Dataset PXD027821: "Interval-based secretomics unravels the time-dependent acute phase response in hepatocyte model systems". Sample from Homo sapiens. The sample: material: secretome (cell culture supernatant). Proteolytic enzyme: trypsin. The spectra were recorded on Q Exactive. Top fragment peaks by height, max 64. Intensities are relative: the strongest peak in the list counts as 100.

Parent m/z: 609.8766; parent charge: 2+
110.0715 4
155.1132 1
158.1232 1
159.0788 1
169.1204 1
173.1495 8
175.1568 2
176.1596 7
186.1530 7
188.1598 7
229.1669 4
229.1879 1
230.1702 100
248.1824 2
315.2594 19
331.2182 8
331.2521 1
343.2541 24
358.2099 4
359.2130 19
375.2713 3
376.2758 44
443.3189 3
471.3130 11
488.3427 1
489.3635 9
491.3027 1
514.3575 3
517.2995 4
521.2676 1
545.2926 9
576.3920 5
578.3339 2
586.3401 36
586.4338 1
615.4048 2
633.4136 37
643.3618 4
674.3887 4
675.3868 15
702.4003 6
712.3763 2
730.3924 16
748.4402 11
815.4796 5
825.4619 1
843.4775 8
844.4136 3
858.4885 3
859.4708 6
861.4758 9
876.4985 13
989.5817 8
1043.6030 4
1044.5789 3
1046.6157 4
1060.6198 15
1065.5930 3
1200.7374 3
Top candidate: (tmt)-LQDGSIK(tmt), probability 99%
PTMs: a TMT 6/10/11-plex tag on the N-terminus and a TMT 6/10/11-plex tag on K7
Chemical formula: C48[13C]8H97N11[15N]2O16
Theoretical neutral mass: 1217.7385 Da
Precursor error: +0.1 ppm
Intensity explained: 68%
Backbone bonds with an ion: 6 of 6
Source protein: Protein-L-isoaspartate(D-aspartate) O-methyltransferase (PCMT1, P22061)
Marked peaks: intact tag (230.1702); a1 (315.2594); b1 (343.2541); y1 (376.2758); a2 (443.3189); b2 (471.3130); y2 (489.3635); y3 (576.3920); b3 (586.3401); y4-H2O (615.4048); y4 (633.4136); b4 (643.3618); a5 (702.4003); b5-H2O (712.3763); b5 (730.3924); y5 (748.4402); a6 (815.4796); b6-H2O (825.4619); b6 (843.4775); y6-H2O (858.4885); y6-NH3 (859.4708); y6 (876.4985)